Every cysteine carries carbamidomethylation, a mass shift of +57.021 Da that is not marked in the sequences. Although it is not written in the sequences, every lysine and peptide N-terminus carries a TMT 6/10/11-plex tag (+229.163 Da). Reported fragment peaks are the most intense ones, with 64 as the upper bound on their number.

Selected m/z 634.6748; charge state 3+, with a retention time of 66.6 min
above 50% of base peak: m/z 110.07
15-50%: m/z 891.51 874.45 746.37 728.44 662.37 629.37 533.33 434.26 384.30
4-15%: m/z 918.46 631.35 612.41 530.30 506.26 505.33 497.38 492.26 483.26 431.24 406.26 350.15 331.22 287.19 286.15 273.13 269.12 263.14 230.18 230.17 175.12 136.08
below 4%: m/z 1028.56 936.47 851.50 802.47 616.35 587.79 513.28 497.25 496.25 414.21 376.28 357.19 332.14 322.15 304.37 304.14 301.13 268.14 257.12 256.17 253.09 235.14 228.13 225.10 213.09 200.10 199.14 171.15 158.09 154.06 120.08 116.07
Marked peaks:
175.12	y1 +R
431.24	y4 +GAQ
530.30	y5 +V
629.37	y6 +V
728.44	y7 +V
891.51	y8 +Y
1028.56	y9 +H
287.19	b1 +G
434.26	b2 +F
533.33	b3 +V
662.37	b4 +E
874.45	b6 +PD
506.26	b7 2+ +H
587.79	b8 2+ +Y
158.09	y1-NH3
286.15	y2-NH3
357.19	y3-NH3
414.21	y4-NH3
513.28	y5-NH3
497.25	b7-H2O 2+
406.26	a2
505.33	a3
171.15	internal VV-CO
199.14	internal VV
200.10	internal AQ
213.09	internal PD
225.10	internal DH-CO
228.13	internal VGA
235.14	internal YV-CO
253.09	internal DH
256.17	internal VVG
257.12	internal GAQ
263.14	internal YV
273.13	internal HY-CO
301.13	internal HY
350.15	internal PDH
110.07	imm. H
120.08	imm. F
136.08	imm. Y
230.17	tag ion
Rank 1: GFVEPDHYVVVGAQR
Probability correct: 0.99
Mods: only the fixed ones | Precursor mass error: +1.4 ppm | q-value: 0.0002 | Precursor neutral mass: 1901.003 Da | Stretches of unproven order: P5-D6, G12-Q14

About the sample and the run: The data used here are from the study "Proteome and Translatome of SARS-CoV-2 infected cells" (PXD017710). Species sampled: Homo sapiens. Sample details: run type: fraction series; material: cells; fraction: 4. The protein sample was treated with trypsin for digestion. Instrument: Q Exactive HF (fragmentation by HCD).